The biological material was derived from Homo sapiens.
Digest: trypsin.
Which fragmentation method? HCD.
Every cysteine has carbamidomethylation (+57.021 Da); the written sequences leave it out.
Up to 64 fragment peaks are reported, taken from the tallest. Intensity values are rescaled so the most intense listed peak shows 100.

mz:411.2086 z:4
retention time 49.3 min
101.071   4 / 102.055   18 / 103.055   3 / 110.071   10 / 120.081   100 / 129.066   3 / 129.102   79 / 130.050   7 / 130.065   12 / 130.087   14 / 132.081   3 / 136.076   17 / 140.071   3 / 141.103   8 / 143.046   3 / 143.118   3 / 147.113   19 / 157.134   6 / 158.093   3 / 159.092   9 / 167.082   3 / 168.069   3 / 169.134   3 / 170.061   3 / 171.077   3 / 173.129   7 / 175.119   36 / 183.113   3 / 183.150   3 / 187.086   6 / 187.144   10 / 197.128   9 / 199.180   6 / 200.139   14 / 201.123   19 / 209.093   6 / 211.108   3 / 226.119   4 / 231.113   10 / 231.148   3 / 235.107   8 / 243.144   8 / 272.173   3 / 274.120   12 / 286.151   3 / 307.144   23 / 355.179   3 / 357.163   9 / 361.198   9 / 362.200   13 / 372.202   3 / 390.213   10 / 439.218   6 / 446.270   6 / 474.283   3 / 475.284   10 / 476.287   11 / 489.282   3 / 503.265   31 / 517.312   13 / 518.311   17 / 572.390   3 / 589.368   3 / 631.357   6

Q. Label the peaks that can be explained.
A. 147.113: y1 +K, 307.144: y2 +C, 503.265: y4 +PV, 631.357: y5 +K, 439.218: y7++ +DM, 243.144: b2 +NK, 390.213: b3 +F, 489.282: b4 +V, 129.102: y1-H2O, 130.087: y1-NH3, 226.119: b2-NH3, 372.202: b3-H2O, 102.055: immonium E, 120.081: immonium F

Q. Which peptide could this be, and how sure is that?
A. {"NKFVEFDMKPVCK": 0.99}

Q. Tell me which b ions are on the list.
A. b2, b3 and b4.